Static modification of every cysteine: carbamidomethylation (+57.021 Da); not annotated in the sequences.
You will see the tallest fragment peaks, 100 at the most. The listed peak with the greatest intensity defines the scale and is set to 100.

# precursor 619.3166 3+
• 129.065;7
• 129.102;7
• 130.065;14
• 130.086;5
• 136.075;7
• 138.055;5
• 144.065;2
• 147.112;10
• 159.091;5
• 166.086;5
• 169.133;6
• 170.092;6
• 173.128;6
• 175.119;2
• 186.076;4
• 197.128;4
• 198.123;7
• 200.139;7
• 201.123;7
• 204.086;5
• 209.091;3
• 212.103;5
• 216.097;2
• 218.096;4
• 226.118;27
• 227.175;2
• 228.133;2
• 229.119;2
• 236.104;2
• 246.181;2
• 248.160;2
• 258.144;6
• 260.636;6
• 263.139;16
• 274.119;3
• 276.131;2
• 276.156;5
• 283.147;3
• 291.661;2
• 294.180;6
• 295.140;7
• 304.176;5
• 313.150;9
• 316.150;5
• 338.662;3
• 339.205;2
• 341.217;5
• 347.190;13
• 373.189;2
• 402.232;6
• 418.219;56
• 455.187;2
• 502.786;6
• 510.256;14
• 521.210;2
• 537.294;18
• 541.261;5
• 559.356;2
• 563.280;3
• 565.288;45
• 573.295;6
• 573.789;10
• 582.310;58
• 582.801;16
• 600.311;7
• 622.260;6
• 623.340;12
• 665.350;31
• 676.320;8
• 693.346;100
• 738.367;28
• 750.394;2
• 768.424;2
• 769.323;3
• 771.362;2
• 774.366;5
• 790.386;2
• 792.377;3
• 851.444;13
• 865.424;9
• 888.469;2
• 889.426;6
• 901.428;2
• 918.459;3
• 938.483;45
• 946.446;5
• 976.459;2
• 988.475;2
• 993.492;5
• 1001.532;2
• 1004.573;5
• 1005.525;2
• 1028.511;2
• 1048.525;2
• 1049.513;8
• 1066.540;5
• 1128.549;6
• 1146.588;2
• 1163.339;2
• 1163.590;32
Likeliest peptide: RFNFQPQSLDLYAEK
Match probability: 0.99
Chemical formula: C85H126N22O25
Error: +0.8 ppm
Backbone bonds with an ion: 13 of 14
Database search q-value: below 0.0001
Source protein: 40S ribosomal protein S3 (NEZAVI_LOCUS4029, A0A9P0GZE3)
Location: 78-92
Observed mass: 1854.928 Da
Order not fixed by the main ion series: R1-F2
Peaks accounted for: 129.102: y1-H2O, 130.086: y1-NH3, 136.075: imm(Y), 147.112: y1, 173.128: int(SL-CO), 198.123: int(QP-CO), 201.123: int(SL), 216.097: int(QS), 226.118: int(QP), 229.119: int(LD), 258.144: y2-H2O, 276.156: y2, 283.147: b4++, 295.140: int(PQS-H2O), 304.176: b2, 313.150: int(PQS), 316.150: int(SLD), 338.662: b5-NH3++, 347.190: y3, 373.189: int(FQP), 418.219: b3, 510.256: y4, 537.294: a4, 541.261: int(PQSLD), 565.288: b4, 573.295: y10-H2O++, 573.789: y10-NH3++, 623.340: y5, 665.350: a5, 676.320: b5-NH3, 693.346: b5, 738.367: y6, 851.444: y7, 901.428: b7-NH3, 918.459: b7, 938.483: y8, 1048.525: y9-H2O, 1049.513: y9-NH3, 1066.540: y9, 1163.590: y10

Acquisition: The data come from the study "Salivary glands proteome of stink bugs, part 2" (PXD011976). Species: Nezara viridula. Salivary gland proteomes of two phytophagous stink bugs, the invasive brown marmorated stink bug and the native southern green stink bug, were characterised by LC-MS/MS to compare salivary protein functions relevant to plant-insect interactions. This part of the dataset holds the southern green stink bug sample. Sample details: material: salivary glands; sex and stage: mature female; extract: soluble protein extract, trypsin digest. enzyme=trypsin. Instrument of acquisition: Q Exactive Plus.